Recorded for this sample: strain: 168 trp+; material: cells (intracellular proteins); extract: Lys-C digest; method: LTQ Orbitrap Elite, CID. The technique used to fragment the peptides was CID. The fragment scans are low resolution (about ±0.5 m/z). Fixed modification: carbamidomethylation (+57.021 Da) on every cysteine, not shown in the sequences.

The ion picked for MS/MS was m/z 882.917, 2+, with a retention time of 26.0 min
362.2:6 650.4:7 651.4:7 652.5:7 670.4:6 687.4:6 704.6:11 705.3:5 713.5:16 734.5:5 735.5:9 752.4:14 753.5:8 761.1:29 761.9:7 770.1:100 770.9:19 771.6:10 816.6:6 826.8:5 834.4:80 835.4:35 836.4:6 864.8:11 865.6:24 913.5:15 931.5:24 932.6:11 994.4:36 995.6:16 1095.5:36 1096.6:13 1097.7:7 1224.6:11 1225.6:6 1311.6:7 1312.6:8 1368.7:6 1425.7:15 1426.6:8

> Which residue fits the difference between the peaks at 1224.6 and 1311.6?
The step is 87.0; serine (S) has residue mass 87.0 and matches it.

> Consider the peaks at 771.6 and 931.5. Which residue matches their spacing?
The residue mass of cysteine (C) with carbamidomethylation is 160.0, which matches the gap of 159.9.

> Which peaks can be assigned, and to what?
y15++ at 770.1, y8 at 834.4, y9 at 994.4, y10 at 1095.5, y8 iso1 at 835.4, y15-H2O++ at 761.1, b9 at 931.5, y14++ at 713.5, y9 iso1 at 995.6, y14 at 1425.7, b9-H2O at 913.5, y10 iso1 at 1096.6, b9 iso1 at 932.6, y14-H2O++ at 704.6, y11 at 1224.6, b8 at 771.6, y14 iso1 at 1426.6, y12 iso1 at 1312.6, y12 at 1311.6, y6 at 650.4, b7-H2O at 652.5, y13 at 1368.7, b7 at 670.4, y11 iso1 at 1225.6, y4 at 362.2

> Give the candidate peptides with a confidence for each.
1. LILGGSETCPSCQGTGK (99%)